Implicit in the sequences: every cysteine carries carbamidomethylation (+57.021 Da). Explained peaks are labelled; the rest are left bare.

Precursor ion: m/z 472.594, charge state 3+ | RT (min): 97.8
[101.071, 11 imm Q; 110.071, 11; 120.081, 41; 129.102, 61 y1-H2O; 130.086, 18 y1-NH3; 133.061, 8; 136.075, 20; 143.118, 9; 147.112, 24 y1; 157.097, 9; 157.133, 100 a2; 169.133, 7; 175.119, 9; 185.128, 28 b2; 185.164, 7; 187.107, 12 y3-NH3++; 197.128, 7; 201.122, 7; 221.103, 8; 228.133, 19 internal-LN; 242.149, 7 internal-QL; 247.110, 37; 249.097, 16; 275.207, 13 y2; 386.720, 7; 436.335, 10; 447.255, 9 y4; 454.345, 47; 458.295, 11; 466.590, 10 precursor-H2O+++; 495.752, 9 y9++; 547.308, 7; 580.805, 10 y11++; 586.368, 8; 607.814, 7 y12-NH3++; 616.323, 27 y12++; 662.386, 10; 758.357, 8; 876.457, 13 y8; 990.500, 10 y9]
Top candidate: AIAGLNGMQLGDKK [0.99]
Mods: none; Chemical formula: C60H106N18O19S; Protein: Splicing factor U2AF 65 kDa subunit (U2AF2, P26368); Protein positions: 316-329; Residues the ladder does not order: A1-I2, G4-L5, G7-L10, G11-D12

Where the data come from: Sample species: Homo sapiens. Recorded for this sample: strain: K562; treatment: none (nuclear proteome); extract: nuclear extract, FASP digest; method: label-free, UPS2 spike-in. Note that fragmentation was by HCD.